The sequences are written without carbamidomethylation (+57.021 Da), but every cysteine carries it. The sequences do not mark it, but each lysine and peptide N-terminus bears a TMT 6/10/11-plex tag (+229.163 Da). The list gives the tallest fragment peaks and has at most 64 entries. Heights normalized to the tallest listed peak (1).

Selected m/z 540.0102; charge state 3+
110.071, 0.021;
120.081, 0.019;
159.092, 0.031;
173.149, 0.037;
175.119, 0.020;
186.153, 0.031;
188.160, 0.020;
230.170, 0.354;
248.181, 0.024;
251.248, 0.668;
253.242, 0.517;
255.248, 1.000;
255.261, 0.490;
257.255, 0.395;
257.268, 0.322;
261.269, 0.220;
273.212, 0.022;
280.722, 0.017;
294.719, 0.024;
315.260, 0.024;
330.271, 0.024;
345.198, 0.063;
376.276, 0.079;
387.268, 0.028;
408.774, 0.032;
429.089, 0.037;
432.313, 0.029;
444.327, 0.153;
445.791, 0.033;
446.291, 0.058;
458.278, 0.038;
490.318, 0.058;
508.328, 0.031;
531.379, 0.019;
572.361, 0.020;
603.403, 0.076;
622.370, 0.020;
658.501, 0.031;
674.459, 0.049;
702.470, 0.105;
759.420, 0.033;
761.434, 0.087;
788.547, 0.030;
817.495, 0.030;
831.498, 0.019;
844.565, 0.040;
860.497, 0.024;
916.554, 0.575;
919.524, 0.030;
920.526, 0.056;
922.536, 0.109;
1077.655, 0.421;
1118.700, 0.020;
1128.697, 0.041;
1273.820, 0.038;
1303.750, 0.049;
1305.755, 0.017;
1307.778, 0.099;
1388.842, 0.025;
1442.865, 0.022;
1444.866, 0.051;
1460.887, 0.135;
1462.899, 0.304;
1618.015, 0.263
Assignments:
m/z 230.170: cleaved tag
m/z 345.198: b1
m/z 376.276: y1
m/z 490.318: y2
m/z 603.403: y3
m/z 674.459: a2
m/z 702.470: y4
m/z 817.495: y5
m/z 916.554: b4
m/z 1128.697: b6
m/z 1273.820: y7
m/z 1618.015: precursor
Putative IDs:
1. DKVDVLNK 0.90
PTMs: only the fixed ones | Chemical formula: C64[13C]12H131N14[15N]3O20 | Share of listed intensity explained: 22% | Bond coverage: 6 of 7 | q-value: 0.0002 | Organism: Cyprinodon variegatus | Precursor neutral mass: 1617.009 Da

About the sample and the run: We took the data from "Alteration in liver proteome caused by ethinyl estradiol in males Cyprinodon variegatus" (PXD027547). Biological source: Cyprinodon variegatus. Liver proteins extracted in urea/thiourea/CHAPS by sonication, acetone precipitated, trypsin digested, TMT10-plex labelled, pooled, high-pH reversed-phase fractionated into 8 fractions; nanoLC (EASY-nLC) ESI-MS/MS on LTQ Orbitrap Elite. Peptides were produced with trypsin as the protease. Note that the instrument was LTQ Orbitrap Elite.